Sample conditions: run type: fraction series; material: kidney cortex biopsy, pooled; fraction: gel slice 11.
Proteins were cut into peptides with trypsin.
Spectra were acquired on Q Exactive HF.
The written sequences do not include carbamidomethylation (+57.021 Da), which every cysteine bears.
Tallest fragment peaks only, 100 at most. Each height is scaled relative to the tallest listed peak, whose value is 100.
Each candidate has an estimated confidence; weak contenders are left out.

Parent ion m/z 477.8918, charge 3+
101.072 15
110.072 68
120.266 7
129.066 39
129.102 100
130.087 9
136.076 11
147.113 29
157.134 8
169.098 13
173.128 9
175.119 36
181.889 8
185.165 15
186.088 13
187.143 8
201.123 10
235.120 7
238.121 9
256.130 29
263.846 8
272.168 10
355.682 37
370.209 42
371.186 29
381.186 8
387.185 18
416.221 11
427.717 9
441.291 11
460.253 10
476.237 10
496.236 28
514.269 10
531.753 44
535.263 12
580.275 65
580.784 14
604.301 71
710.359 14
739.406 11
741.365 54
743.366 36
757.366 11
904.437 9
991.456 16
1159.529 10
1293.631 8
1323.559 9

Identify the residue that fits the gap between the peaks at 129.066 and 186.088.
With a residue mass of 57.021, glycine (G) matches the gap of 57.022.

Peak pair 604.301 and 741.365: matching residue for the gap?
The two peaks differ by 137.064; this matches histidine (H), residue mass 137.059.

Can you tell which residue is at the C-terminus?
R = arginine.

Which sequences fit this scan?
1) AGGSPASYHGSTSPR - 0.99

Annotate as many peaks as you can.
ion	m/z
a2	101.072
imm. H	110.072
b2	129.066
imm. Y	136.076
internal PA	169.098
y1	175.119
b3	186.088
internal SPA-H2O	238.121
internal SPA	256.130
y2	272.168
y7++	371.186
y4	460.253
y9++	496.236
y10++	531.753
y11++	580.275
y6	604.301
y7	741.365
y8	904.437
y9	991.456

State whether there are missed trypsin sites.
Zero.

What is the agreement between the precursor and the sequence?
With a calculated m/z of 477.8919, the error comes to -0.2 ppm.

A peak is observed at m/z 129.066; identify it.
m/z 129.066 corresponds to b2, i.e. the first 2 residues (AG), charge 1+.